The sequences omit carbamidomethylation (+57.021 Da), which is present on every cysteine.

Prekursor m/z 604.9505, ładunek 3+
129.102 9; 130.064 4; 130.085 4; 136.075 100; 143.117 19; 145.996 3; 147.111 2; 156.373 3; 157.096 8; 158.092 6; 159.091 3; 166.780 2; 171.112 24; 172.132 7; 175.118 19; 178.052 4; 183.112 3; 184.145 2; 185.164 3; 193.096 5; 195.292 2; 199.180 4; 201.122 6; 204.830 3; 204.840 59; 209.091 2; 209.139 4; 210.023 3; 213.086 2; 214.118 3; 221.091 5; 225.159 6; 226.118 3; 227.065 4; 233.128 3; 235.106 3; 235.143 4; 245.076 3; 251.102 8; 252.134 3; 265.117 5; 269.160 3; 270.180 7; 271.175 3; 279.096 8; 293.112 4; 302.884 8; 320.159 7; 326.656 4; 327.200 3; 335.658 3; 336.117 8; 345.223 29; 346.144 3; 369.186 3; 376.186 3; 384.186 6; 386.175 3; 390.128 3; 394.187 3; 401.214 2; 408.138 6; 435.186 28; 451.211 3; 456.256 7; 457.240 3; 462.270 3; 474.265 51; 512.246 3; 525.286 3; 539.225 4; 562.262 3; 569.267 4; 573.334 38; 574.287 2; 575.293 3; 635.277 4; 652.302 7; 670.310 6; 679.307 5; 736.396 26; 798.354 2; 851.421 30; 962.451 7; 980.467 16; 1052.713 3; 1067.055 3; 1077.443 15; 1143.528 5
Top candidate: (+26)-NKDQGTYEDYVEGLR [fairly high]
Monoisotopic mass: 1811.8326 Da; Error: -1.6 ppm; Cleavages seen: 12 of 14; Species: Mus musculus; Precursor neutral mass: 1811.830 Da; Residues whose order the peaks leave open: N1-K2, G13-L14
Peak annotations: 136.08 = imm. Y, 143.12 = int GL-CO, 158.09 = y1-NH3, 171.11 = int GL, 175.12 = y1, 227.07 = int ED-H2O, 245.08 = int ED, 251.10 = int DY-CO, 252.13 = b2-NH3, 265.12 = int TY, 269.16 = b2, 271.18 = y2-NH3, 279.10 = int DY, 293.11 = int YE, 326.66 = b6-H2O++, 335.66 = b6++, 345.22 = y3, 384.19 = b3, 390.13 = int YED-H2O, 408.14 = int YED, 456.26 = y4-H2O, 457.24 = y4-NH3, 474.27 = y4, 512.25 = b4, 539.23 = b9++, 569.27 = b5, 573.33 = y5, 652.30 = b6-H2O, 670.31 = b6, 736.40 = y6, 851.42 = y7, 962.45 = y8-H2O, 980.47 = y8, 1077.44 = b9, 1143.53 = y9

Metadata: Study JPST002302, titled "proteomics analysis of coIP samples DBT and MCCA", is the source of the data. The biological source of the sample is Mus musculus. Experimental condition: genotype: wild type; treatment: anti-DBT antibody pull-down. Proteolysis was carried out with trypsin. Fragment spectra were generated by HCD and measured on Q Exactive.